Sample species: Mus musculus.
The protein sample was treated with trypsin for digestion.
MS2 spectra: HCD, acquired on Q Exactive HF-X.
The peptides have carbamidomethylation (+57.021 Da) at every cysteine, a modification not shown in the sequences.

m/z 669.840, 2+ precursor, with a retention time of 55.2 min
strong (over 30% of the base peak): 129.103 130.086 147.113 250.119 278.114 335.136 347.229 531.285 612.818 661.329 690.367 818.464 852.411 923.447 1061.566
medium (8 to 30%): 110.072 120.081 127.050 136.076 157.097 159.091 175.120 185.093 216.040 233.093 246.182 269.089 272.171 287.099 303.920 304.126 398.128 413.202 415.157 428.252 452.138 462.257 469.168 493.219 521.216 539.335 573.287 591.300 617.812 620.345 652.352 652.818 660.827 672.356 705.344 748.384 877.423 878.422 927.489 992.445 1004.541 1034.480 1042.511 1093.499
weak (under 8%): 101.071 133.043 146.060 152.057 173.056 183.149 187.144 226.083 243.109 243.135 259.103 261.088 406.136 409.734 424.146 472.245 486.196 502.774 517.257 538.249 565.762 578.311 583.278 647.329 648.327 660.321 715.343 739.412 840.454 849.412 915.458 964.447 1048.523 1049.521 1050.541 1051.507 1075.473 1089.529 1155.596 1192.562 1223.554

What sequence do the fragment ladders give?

Neutral mass 1337.665 Da (precursor m/z 669.840, 2+).

y ladder, read from the C-terminal end, beginning with water plus a proton (19.018):
y1 147.113: +128.095 = K
y2 246.182: +99.069 = V
y3 347.229: +101.047 = T
y4 462.257: +115.028 = D
y5 591.300: +129.043 = E
y6 690.367: +99.067 = V
y7 818.464: +128.097 = K
y8 1004.541: +186.077 = W
y9 1061.566: +57.025 = G
How far from the last y ion to MH+? 277.11 = a gap consistent with N + Y

Series: b; read from: N-terminus; start: a proton (1.007):
b2 278.114: +277.107 = a gap consistent with N + Y
b3 335.136: +57.022 = G
b4 521.216: +186.080 = W
b6 748.384: +227.168 = a gap consistent with K + V
b7 877.423: +129.039 = E
b8 992.445: +115.022 = D
b9 1093.499: +101.054 = T
b10 1192.562: +99.063 = V
Last b -> MH+ - H2O (whole peptide): 128.10 = K

From these steps alone: [277.107]GWKVEDTVK.

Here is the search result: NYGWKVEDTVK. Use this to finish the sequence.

Gap 277.107 -> NY (277.106)
Its calculated mass is 1337.662 Da, and the precursor gives 1337.665.

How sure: 99%
Marked peaks: 147.11 y1, 246.18 y2, 347.23 y3, 462.26 y4, 591.30 y5, 690.37 y6, 818.46 y7, 409.73 y7^2+, 1004.54 y8, 502.77 y8^2+, 1061.57 y9, 531.29 y9^2+, 612.82 y10^2+, 278.11 b2, 335.14 b3, 521.22 b4, 748.38 b6, 877.42 b7, 992.45 b8, 1093.50 b9, 1192.56 b10, 129.10 y1-18, 130.09 y1-17, 573.29 y5-18, 672.36 y6-18, 261.09 b2-17, 538.25 b9-18^2+, 250.12 a2, 493.22 a4, 660.83 precursor-18^2+, 661.33 precursor-17^2+, 472.25 internal KVED, 136.08 Y immonium, 159.09 W immonium, 878.42 b7 13C
Probable second peptide in the scan: SPLDSTAEPPAVR, charge 2, m/z 670.35; its peaks: 175.12 y1, 185.09 b2, 413.20 b4, 539.34 y5, 739.41 y7, 840.45 y8, 927.49 y9, 1042.51 y10, 1155.60 y11